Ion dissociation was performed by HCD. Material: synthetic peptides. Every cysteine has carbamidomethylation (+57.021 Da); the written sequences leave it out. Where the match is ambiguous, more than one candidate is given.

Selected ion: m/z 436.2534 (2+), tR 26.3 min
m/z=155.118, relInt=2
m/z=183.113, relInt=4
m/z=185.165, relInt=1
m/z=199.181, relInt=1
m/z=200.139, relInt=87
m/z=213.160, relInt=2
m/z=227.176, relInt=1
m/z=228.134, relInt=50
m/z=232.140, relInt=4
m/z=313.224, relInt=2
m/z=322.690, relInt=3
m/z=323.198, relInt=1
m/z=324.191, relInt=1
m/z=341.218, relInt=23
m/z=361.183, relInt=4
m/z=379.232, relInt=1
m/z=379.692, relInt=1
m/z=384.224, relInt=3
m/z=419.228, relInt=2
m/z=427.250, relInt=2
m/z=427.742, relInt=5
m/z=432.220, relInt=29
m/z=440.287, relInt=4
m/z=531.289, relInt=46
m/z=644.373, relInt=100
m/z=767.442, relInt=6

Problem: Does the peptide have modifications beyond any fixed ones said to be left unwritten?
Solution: None to report.

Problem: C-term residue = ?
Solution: R, that is, arginine.

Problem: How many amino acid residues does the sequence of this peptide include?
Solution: The peptide has 8 residues.

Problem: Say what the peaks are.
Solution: 185.165 (internal LV-CO), 199.181 (internal IL-CO), 200.139 (a2), 213.160 (internal LV), 227.176 (internal IL), 228.134 (b2), 232.140 (y2), 313.224 (a3), 322.690 (y6(2+)), 324.191 (b3-NH3), 341.218 (b3), 361.183 (y3), 379.232 (y7(2+)), 427.250 (p-H2O(2+)), 427.742 (p-NH3(2+)), 432.220 (y4), 440.287 (b4), 531.289 (y5), 644.373 (y6)

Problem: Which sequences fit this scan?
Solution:
- NILVAEGR (99%)

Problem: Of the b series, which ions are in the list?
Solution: b2, b3 and b4.

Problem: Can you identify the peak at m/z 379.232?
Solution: m/z 379.232 corresponds to y7(2+), i.e. the last 7 residues (ILVAEGR), charge 2+.

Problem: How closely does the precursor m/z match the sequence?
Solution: Compared with the calculated m/z (436.2534), the error amounts to -0.1 ppm.

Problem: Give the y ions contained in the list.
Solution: y2, y3, y4, y5, y6 and y7.